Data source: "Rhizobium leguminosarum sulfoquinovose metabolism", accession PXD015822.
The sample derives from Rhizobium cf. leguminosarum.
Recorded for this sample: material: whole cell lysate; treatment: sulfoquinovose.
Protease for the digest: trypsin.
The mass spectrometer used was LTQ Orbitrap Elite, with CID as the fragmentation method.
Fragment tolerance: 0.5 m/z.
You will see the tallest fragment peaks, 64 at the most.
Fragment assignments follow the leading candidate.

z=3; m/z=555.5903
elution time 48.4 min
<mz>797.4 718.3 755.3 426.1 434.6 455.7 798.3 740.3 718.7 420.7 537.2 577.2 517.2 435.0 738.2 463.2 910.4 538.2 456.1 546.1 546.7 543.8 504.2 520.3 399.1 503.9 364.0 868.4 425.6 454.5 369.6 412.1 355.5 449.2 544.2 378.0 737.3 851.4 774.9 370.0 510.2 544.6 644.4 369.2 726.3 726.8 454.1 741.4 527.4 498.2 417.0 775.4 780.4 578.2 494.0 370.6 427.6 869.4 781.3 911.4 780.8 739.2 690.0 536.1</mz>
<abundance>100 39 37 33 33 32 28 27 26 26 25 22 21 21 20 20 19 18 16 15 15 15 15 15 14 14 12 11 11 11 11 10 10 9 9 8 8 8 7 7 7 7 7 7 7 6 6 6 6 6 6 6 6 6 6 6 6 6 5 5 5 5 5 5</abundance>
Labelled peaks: 577.2 (y5), 740.3 (y6), 797.4 (y7), 399.1 (y7++), 910.4 (y8), 455.7 (y8++), 690.0 (y12++), 718.3 (y13++), 775.4 (y14++), 755.3 (b7), 868.4 (b8), 434.6 (b8++), 463.2 (b9++), 851.4 (b8-NH3), 578.2 (y5 M+1), 741.4 (y6 M+1), 798.3 (y7 M+1), 869.4 (b8 M+1), 911.4 (y8 M+1)
Best hit: DNGM[+15.9949]HALIGYDDLSK
Estimated confidence: near certain
PTMs: oxidation on M4
Elemental formula: C70H109N19O26S
Precursor error: -1.3 ppm
Intensity explained: 45%
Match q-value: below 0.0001
Order taken from the database: M4-L7, D11-K15